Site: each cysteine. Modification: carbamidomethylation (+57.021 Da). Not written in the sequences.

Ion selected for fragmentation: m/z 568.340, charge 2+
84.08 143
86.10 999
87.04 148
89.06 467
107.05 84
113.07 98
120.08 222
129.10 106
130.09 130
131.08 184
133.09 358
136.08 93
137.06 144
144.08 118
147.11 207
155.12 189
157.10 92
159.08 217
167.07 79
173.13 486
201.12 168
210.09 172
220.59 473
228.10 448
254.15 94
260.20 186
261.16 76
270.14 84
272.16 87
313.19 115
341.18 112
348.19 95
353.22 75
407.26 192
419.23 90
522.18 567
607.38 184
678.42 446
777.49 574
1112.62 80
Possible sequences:
* ASSIVASLFLK	0.99
Modified residues: none
Formula: C53H90N12O15
Calculated monoisotopic mass: 1134.6649 Da
Share of listed intensity explained: 61%
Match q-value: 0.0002
From protein: Leucine aminopeptidase (LAP, Q8IL11)
Protein's organism: Plasmodium falciparum
Interpreted peaks:
84.08 143 (K-NH3 immonium)
86.10 999 (L/I immonium)
87.04 148 (none)
89.06 467 (none)
107.05 84 (none)
113.07 98 (none)
120.08 222 (F immonium)
129.10 106 (y1-H2O)
130.09 130 (y1-NH3)
131.08 184 (a2)
133.09 358 (none)
136.08 93 (none)
137.06 144 (none)
144.08 118 (none)
147.11 207 (y1)
155.12 189 (none)
157.10 92 (none)
159.08 217 (b2)
167.07 79 (none)
173.13 486 (SI-CO internal)
201.12 168 (SI internal)
210.09 172 (none)
220.59 473 (none)
228.10 448 (b3-H2O)
254.15 94 (ASL-H2O internal)
260.20 186 (y2)
261.16 76 (LF internal)
270.14 84 (none)
272.16 87 (ASL internal)
313.19 115 (none)
341.18 112 (b4-H2O)
348.19 95 (SLF internal)
353.22 75 (none)
407.26 192 (y3)
419.23 90 (ASLF internal)
522.18 567 (none)
607.38 184 (y5)
678.42 446 (y6)
777.49 574 (y7)
1112.62 80 (none)

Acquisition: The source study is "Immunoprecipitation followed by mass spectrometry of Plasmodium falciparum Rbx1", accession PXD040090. Species of origin: Plasmodium falciparum 3D7. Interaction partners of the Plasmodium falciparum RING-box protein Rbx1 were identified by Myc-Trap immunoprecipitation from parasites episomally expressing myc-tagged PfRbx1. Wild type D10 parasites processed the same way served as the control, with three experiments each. Sample conditions: treatment: Myc-Trap immunoprecipitation; extract: anti-Myc immunoprecipitate eluate. Peptides were produced with trypsin as the protease. Fragment spectra were generated by HCD and measured on Q Exactive HF.